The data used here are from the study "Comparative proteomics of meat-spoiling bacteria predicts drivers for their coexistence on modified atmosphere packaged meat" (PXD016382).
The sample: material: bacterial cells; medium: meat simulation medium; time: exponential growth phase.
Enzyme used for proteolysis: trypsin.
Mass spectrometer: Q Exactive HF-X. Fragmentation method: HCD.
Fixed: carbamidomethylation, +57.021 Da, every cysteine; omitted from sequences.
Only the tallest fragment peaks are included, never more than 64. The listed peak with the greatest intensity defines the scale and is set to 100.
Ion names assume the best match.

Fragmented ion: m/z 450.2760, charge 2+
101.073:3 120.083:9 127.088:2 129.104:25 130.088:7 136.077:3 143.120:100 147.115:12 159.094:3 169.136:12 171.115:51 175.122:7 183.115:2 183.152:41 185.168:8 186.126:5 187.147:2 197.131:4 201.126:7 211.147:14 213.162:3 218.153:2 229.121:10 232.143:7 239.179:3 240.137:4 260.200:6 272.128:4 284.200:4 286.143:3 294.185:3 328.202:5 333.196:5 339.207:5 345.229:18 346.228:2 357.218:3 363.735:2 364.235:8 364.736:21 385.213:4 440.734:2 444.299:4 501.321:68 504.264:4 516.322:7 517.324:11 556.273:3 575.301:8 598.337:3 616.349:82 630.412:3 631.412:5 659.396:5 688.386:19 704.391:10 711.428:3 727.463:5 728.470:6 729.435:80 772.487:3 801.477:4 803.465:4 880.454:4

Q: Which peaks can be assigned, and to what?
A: y1 +R (175.122) | y2 +G (232.143) | y3 +I (345.229) | y4 +V (444.299) | y5 +G (501.321) | y6 +D (616.349) | y7 +I (729.435) | b2 +AV (171.115) | b3 +I (284.200) | y3-NH3 (328.202) | y6-H2O (598.337) | y7-H2O (711.428) | a2 (143.120) | int VI-CO (185.168) | int ID-CO (201.126) | int VI (213.162) | int ID (229.121) | int DGV (272.128) | int IDG (286.143) | int VIDG (385.213)

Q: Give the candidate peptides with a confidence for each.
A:
  AVIDGVIGR 99%